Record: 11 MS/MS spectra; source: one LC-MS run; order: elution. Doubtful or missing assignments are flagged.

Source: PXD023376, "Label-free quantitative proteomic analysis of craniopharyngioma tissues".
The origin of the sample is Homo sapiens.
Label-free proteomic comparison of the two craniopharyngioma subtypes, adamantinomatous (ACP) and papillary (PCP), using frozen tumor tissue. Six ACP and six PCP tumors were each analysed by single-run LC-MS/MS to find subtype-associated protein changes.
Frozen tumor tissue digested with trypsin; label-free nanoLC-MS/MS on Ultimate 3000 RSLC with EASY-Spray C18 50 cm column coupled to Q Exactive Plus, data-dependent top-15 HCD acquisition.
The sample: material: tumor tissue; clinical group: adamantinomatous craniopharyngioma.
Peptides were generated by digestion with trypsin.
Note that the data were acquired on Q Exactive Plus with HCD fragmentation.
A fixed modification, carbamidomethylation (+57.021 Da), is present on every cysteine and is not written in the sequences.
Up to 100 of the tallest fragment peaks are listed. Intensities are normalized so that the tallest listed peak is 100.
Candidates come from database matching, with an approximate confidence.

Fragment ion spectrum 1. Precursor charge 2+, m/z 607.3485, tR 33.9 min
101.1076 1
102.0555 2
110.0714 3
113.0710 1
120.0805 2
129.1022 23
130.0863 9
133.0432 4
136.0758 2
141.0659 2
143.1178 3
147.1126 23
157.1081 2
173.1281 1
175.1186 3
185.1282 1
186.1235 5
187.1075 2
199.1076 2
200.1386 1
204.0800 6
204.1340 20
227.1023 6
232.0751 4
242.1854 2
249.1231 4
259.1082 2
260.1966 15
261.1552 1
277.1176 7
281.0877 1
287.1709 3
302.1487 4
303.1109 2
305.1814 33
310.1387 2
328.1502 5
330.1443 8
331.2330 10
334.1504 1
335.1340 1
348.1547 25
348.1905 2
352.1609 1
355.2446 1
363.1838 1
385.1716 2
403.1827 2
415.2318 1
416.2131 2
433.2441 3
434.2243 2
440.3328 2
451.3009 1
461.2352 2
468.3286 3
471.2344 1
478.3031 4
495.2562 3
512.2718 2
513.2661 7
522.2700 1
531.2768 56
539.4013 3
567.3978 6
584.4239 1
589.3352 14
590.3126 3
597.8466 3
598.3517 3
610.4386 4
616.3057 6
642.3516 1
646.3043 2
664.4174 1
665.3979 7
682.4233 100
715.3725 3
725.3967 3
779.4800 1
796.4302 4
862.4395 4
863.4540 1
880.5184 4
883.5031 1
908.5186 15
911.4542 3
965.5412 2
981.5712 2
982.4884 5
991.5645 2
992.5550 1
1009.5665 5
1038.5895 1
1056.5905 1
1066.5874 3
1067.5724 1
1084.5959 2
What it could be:
1) RVVIVDPETGK via the M+1 peak (prob. 90%)
Peaks accounted for: 682.4233 = b6 | 531.2768 = y5 | 305.1814 = y3 | 147.1126 = y1 | 129.1022 = y1-H2O | 204.1340 = y2 | 908.5186 = b8 | 130.0863 = y1-NH3 | 513.2661 = y5-H2O | 665.3979 = b6-NH3 | 567.3978 = b5 | 227.1023 = internal PE | 186.1235 = y2-H2O | 1009.5665 = b9 | 328.1502 = internal PET | 880.5184 = a8 | 468.3286 = b4 | 598.3517 = parent-H2O^2 isotope | 1066.5874 = b10 | 287.1709 = y3-H2O | 597.8466 = parent-H2O^2 | 539.4013 = a5 | 434.2243 = y4 | 385.1716 = internal PETG | 310.1387 = internal PET-H2O | 981.5712 = a9 | 991.5645 = b9-H2O | 102.0555 = E immonium | 187.1075 = y2-NH3 | 646.3043 = y6 | 440.3328 = a4 | 199.1076 = internal PE-CO | 416.2131 = y4-H2O | 779.4800 = b7 | 451.3009 = b4-NH3 | 355.2446 = b3 | 1056.5905 = y10 | 101.1076 = K immonium | 1038.5895 = y10-H2O | 664.4174 = b6-H2O

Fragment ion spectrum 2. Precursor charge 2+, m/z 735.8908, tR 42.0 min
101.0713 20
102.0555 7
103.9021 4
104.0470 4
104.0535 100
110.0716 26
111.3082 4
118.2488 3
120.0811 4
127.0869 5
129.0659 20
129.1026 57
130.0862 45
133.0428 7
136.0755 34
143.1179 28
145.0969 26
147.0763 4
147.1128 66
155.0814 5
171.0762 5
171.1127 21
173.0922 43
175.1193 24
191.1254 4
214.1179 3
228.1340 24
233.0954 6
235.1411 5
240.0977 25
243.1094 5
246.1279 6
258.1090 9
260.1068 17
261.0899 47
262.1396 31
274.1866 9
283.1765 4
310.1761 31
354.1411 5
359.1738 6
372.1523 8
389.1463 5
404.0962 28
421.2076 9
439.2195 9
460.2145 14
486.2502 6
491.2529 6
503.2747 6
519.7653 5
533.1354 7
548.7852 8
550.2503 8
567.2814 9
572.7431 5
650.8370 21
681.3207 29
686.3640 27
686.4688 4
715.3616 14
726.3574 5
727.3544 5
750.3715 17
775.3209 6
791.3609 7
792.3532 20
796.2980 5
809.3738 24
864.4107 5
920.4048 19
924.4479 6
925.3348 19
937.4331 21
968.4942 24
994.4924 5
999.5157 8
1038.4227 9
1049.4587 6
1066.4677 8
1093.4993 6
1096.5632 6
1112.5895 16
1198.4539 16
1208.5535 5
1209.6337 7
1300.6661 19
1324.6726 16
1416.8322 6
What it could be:
1) VAGMLQRPDQLDK (prob. 99%)
Peaks accounted for: 104.0535 = M immonium | 147.1128 = y1 | 129.1026 = y1-H2O | 130.0862 = y1-NH3 | 262.1396 = y2 | 143.1179 = a2 | 686.3640 = y12^2 | 968.4942 = b9 | 228.1340 = b3 | 171.1127 = b2 | 650.8370 = y11^2 | 101.0713 = Q immonium | 1300.6661 = y11 | 260.1068 = internal AGM | 1112.5895 = y9 | 1324.6726 = b12 | 715.3616 = y6 | 999.5157 = y8 | 548.7852 = b10^2 | 1209.6337 = b11 | 359.1738 = b4 | 503.2747 = y4 | 1096.5632 = b10 | 491.2529 = y8-H2O^2 | 486.2502 = y4-NH3

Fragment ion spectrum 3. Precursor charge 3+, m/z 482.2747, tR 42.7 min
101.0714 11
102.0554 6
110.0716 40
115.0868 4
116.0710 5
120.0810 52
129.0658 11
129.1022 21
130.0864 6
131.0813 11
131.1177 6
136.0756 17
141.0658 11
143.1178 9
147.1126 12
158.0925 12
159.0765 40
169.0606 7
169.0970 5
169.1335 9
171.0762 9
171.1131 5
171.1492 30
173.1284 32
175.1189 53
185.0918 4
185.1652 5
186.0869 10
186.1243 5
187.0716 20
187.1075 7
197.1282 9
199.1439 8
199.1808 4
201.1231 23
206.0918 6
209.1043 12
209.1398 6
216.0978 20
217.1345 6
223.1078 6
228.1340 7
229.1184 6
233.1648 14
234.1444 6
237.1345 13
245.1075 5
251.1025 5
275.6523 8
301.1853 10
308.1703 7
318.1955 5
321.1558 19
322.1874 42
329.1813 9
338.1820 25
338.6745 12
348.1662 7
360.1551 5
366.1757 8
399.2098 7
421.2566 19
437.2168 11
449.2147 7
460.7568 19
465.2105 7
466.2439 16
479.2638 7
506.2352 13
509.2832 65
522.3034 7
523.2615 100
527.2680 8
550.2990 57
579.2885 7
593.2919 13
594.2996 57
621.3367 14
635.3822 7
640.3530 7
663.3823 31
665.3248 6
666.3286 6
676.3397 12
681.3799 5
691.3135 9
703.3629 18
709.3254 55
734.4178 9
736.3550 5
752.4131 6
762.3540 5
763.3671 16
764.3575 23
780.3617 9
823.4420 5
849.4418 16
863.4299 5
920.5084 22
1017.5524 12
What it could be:
1) TGGIVPPAAQQLHR (prob. 90%)
Peaks accounted for: 509.2832 = y9^2 | 550.2990 = y10-NH3^2 | 175.1189 = y1 | 110.0716 = H immonium | 159.0765 = b2 | 920.5084 = y8 | 216.0978 = b3 | 460.7568 = y8^2 | 158.0925 = y1-NH3 | 1017.5524 = y9 | 101.0714 = Q immonium | 131.0813 = a2 | 141.0658 = b2-H2O | 301.1853 = a4 | 329.1813 = b4 | 228.1340 = internal GGI | 752.4131 = y6 | 681.3799 = y5
Probably mixed in: IAHVELADAGQYR, 3+, precursor 481.58. Ions: 322.1874 = b3 | 338.1820 = y2 | 421.2566 = b4 | 466.2439 = y3 | 523.2615 = y4 | 594.2996 = y5 | 663.3823 = b6 | 709.3254 = y6 | 734.4178 = b7 | 780.3617 = y7 | 849.4418 = b8

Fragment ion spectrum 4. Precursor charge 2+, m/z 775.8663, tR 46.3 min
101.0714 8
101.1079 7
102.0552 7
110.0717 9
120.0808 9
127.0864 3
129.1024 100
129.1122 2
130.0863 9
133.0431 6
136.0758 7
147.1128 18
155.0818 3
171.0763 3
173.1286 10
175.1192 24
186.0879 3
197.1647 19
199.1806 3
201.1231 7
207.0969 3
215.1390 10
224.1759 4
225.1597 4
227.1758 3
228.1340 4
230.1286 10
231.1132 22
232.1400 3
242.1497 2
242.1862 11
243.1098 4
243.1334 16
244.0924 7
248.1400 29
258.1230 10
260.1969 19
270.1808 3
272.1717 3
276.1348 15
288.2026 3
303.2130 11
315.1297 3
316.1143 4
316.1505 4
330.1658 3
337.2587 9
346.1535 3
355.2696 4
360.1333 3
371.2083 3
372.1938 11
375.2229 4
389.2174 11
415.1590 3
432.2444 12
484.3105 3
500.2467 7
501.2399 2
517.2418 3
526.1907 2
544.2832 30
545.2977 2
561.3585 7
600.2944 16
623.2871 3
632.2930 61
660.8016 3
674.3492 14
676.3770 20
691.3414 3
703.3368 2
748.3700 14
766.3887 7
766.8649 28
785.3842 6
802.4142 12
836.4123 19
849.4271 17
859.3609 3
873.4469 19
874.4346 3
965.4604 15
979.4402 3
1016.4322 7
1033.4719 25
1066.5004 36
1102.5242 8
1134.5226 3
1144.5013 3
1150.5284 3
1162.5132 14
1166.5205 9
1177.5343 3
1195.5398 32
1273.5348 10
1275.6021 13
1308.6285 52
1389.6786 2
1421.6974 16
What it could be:
1) QFLECAQNQGDIK (prob. 99%)
Peaks accounted for: 129.1024 = y1-H2O | 248.1400 = a2 | 766.8649 = parent-H2O^2 | 1033.4719 = y9 | 260.1969 = y2 | 873.4469 = y8 | 147.1128 = y1 | 276.1348 = b2 | 1162.5132 = y10 | 674.3492 = y6 | 1275.6021 = y11 | 432.2444 = y4 | 802.4142 = y7 | 372.1938 = b3-NH3 | 389.2174 = b3 | 242.1862 = y2-H2O | 1273.5348 = b11-H2O | 258.1230 = b2-H2O | 130.0863 = y1-NH3 | 120.0808 = F immonium | 101.0714 = a1 | 1016.4322 = y9-NH3 | 500.2467 = b4-H2O | 102.0552 = E immonium | 101.1079 = K immonium | 133.0431 = C(cam) immonium | 785.3842 = y7-NH3 | 375.2229 = y3 | 415.1590 = internal NQGD | 371.2083 = b3-H2O | 360.1333 = internal CAQ | 1144.5013 = y10-H2O | 517.2418 = y9^2 | 501.2399 = b4-NH3

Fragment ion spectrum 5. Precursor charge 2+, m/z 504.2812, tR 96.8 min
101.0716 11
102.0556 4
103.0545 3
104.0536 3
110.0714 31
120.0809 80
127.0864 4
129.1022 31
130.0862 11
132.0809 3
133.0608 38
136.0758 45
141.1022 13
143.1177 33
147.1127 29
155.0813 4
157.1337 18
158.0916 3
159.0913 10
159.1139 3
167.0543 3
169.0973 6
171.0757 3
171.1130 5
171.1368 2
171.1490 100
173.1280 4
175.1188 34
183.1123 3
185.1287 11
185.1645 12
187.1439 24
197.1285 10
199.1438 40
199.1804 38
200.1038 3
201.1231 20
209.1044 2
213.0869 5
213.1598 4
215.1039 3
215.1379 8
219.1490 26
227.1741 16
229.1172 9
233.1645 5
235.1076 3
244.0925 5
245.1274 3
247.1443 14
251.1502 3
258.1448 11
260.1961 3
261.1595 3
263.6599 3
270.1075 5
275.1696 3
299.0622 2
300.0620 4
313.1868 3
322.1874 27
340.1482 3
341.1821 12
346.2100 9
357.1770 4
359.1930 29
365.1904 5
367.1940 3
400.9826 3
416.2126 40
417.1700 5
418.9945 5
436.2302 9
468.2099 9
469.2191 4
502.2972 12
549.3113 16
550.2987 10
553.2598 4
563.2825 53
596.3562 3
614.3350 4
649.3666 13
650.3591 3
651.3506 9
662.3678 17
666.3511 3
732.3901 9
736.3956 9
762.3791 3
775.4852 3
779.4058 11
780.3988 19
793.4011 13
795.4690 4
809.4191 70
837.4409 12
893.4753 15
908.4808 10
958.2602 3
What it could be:
1) VVFVFGPDK (prob. 99%)
Peaks accounted for: 171.1490 = a2 | 120.0809 = F immonium | 809.4191 = y7 | 563.2825 = y5 | 416.2126 = y4 | 199.1438 = b2 | 129.1022 = y1-H2O | 359.1930 = y3 | 147.1127 = y1 | 649.3666 = b6 | 341.1821 = y3-H2O | 130.0862 = y1-NH3 | 908.4808 = y8 | 346.2100 = b3 | 270.1075 = internal GPD

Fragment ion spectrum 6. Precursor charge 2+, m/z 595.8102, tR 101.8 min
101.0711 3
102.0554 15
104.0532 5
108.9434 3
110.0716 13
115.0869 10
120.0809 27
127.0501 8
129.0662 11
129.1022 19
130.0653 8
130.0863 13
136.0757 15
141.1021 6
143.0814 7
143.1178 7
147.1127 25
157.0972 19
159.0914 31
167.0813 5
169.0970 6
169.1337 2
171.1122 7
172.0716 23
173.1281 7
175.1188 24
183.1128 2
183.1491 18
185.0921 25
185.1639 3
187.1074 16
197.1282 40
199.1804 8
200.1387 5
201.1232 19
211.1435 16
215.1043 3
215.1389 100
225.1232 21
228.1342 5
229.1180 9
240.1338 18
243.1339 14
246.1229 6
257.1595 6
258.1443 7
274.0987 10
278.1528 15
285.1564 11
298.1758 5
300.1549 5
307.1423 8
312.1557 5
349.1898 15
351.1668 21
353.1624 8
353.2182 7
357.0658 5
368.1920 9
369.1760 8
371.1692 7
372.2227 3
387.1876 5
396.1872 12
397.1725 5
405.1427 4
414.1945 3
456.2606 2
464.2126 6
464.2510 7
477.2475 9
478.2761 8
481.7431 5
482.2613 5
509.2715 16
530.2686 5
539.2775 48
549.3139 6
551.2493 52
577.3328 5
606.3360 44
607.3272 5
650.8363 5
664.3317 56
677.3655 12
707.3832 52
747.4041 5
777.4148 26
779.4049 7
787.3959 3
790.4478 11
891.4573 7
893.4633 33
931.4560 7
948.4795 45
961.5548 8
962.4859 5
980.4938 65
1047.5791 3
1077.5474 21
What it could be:
1) EIGNIISDAMK (prob. 99%)
Peaks accounted for: 215.1389 = a2 | 664.3317 = y6 | 551.2493 = y5 | 948.4795 = y9 | 777.4148 = y7 | 147.1127 = y1 | 225.1232 = b2-H2O | 129.1022 = y1-H2O | 509.2715 = b5-H2O | 349.1898 = y3 | 102.0554 = a1 | 278.1528 = y2 | 243.1339 = b2 | 130.0863 = y1-NH3 | 396.1872 = b4-H2O | 285.1564 = internal IGN | 931.4560 = y9-NH3 | 891.4573 = y8 | 464.2126 = y4 | 300.1549 = b3 | 397.1725 = b4-NH3 | 104.0532 = M immonium | 387.1876 = internal ISDA | 405.1427 = internal SDAM | 414.1945 = b4

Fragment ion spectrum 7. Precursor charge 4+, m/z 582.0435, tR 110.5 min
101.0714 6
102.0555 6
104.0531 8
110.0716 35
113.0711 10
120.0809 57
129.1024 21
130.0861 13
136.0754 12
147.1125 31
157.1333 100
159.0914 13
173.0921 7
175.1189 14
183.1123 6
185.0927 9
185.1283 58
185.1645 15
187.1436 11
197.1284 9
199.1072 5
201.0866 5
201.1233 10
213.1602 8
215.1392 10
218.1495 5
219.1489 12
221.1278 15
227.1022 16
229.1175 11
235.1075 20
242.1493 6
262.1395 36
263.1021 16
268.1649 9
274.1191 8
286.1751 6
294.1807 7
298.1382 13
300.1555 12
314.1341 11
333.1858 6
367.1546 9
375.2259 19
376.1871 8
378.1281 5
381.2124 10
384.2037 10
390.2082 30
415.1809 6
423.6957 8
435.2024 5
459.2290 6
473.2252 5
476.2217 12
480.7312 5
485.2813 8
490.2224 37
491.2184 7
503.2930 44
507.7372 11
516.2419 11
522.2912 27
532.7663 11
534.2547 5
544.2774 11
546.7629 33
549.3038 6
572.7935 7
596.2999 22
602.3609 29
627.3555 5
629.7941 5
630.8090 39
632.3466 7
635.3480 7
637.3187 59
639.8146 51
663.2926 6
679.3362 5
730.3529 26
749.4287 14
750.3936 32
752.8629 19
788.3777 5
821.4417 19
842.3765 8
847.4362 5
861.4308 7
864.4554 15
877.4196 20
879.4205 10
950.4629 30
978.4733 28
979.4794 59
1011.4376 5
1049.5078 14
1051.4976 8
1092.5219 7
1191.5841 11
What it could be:
1) FVHSENQHLVSPEALDFLDK (prob. 99%)
Peaks accounted for: 637.3187 = y5 | 120.0809 = F immonium | 639.8146 = b11^2 | 630.8090 = b11-H2O^2 | 490.2224 = b8^2 | 262.1395 = y2 | 110.0716 = H immonium | 546.7629 = b9^2 | 750.3936 = y6 | 147.1125 = y1 | 522.2912 = y4 | 596.2999 = b10^2 | 129.1024 = y1-H2O | 375.2259 = y3 | 752.8629 = b13^2 | 821.4417 = y7 | 298.1382 = internal PEA | 130.0861 = y1-NH3 | 219.1489 = a2 | 1191.5841 = b10 | 314.1341 = internal SPE | 384.2037 = b3 | 376.1871 = internal LDF | 842.3765 = b7 | 1092.5219 = b9 | 101.0714 = Q immonium | 102.0555 = E immonium | 459.2290 = b12^3 | 788.3777 = b14^2 | 679.3362 = b12-H2O^2
Probably mixed in: ALDDFVLGSAR, 2+, precursor 582.31. Ions: 175.1189 = y1 | 185.1283 = b2 | 300.1555 = b3 | 333.1858 = y3 | 390.2082 = y4 | 415.1809 = b4 | 503.2930 = y5 | 602.3609 = y6 | 749.4287 = y7 | 864.4554 = y8 | 979.4794 = y9

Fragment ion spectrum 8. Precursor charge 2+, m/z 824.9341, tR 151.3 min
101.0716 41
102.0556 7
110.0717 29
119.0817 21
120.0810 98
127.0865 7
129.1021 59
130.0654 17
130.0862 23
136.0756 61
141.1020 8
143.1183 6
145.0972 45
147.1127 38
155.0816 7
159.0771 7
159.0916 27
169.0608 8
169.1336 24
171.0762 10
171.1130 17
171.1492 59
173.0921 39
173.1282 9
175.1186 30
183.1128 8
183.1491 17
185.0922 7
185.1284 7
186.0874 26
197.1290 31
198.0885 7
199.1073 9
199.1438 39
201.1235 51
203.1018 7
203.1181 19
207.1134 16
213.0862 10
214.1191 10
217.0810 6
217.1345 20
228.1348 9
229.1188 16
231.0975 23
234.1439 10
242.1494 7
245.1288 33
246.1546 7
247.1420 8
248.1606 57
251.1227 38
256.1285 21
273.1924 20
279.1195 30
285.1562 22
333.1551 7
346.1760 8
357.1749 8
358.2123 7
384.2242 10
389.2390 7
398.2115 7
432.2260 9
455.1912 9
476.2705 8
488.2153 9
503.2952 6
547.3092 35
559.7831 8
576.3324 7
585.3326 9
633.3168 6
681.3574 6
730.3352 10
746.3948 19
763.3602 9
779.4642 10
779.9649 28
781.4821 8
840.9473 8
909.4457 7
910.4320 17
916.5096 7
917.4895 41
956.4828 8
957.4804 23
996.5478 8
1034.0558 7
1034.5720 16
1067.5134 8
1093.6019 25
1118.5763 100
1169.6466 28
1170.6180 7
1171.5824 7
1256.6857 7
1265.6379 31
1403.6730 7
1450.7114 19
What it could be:
1) VVGQFPFQDIELEK (prob. 90%)
Peaks accounted for: 1118.5763 = y9 | 120.0810 = F immonium | 171.1492 = a2 | 129.1021 = y1-H2O | 101.0716 = Q immonium | 199.1438 = b2 | 147.1127 = y1 | 1265.6379 = y10 | 130.0862 = y1-NH3 | 285.1562 = internal VGQ | 746.3948 = y6 | 1450.7114 = y12 | 730.3352 = internal PFQDIE | 384.2242 = b4 | 488.2153 = internal PFQD | 432.2260 = internal VGQF | 357.1749 = internal QDI | 559.7831 = y9^2 | 389.2390 = y3 | 333.1551 = internal GQF | 102.0556 = E immonium | 633.3168 = y10^2

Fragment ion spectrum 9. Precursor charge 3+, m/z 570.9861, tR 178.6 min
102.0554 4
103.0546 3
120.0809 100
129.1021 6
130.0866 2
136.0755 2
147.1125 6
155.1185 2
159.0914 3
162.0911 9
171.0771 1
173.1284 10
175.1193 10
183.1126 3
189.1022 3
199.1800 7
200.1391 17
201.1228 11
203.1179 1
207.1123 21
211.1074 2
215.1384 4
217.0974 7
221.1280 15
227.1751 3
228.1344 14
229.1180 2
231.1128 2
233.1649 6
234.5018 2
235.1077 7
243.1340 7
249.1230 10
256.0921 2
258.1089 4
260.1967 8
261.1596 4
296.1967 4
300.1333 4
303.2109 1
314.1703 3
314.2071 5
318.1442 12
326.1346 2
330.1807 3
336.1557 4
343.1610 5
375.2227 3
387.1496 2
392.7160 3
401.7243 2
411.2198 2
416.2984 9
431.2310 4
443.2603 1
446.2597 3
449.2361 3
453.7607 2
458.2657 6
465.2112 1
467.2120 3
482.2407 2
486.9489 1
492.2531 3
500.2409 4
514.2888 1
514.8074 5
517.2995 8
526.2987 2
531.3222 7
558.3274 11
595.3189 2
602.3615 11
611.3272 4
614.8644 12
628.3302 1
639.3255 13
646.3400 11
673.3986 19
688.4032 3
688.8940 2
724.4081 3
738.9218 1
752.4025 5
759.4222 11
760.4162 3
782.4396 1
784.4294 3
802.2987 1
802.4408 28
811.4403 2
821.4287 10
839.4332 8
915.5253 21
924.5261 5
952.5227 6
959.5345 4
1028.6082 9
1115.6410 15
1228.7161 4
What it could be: unassigned

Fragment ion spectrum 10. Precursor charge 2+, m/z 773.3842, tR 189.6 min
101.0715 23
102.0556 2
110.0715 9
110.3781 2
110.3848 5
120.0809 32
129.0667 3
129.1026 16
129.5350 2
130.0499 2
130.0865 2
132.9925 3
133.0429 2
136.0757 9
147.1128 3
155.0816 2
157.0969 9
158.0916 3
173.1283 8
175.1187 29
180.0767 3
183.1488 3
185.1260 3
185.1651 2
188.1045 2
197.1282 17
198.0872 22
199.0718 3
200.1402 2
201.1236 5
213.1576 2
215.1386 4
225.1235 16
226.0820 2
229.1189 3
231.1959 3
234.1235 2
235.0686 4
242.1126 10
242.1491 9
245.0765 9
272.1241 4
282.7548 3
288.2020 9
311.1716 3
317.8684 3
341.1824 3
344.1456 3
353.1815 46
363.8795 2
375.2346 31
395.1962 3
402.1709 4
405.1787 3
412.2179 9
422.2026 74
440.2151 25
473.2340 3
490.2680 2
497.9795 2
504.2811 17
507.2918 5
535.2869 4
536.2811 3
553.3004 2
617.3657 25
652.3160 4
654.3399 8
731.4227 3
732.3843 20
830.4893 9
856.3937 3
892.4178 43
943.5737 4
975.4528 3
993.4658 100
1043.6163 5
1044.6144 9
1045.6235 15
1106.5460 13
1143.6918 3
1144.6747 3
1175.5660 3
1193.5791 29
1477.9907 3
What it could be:
1) [-17.0265]-QLQSLTCDLESLR (prob. 99%)
Peaks accounted for: 993.4658 = y8 | 422.2026 = b4-H2O | 353.1815 = b3 | 892.4178 = y7 | 375.2346 = y3 | 175.1187 = y1 | 1193.5791 = y10 | 440.2151 = b4 | 617.3657 = y5 | 101.0715 = Q immonium | 732.3843 = y6 | 504.2811 = y4 | 197.1282 = a2 | 225.1235 = b2 | 1106.5460 = y9 | 288.2020 = y2 | 242.1491 = internal LQ | 412.2179 = a4 | 654.3399 = b6 | 173.1283 = internal SL-CO | 201.1236 = internal SL | 535.2869 = b5-H2O | 215.1386 = internal LT | 652.3160 = y11-H2O^2 | 975.4528 = y8-H2O | 229.1189 = internal DL | 158.0916 = y1-NH3 | 1175.5660 = y10-H2O | 133.0429 = C(cam) immonium | 553.3004 = b5 | 102.0556 = E immonium

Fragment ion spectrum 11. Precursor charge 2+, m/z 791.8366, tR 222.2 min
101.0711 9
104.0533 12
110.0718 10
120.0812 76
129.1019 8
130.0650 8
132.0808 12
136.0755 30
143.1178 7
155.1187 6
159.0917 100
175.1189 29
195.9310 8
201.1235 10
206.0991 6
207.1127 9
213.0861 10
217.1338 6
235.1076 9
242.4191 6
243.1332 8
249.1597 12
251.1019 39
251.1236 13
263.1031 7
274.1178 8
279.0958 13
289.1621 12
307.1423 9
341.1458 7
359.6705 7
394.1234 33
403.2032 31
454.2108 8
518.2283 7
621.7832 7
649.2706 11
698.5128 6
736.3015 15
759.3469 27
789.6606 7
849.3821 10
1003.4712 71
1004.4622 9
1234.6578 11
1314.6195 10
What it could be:
1) DYDWPFGTFFCK (prob. 99%)
Peaks accounted for: 159.0917 = W immonium | 120.0812 = F immonium | 1003.4712 = y8 | 251.1019 = a2 | 394.1234 = b3 | 136.0755 = Y immonium | 759.3469 = y6 | 279.0958 = b2 | 307.1423 = y2 | 129.1019 = y1-H2O | 454.2108 = y3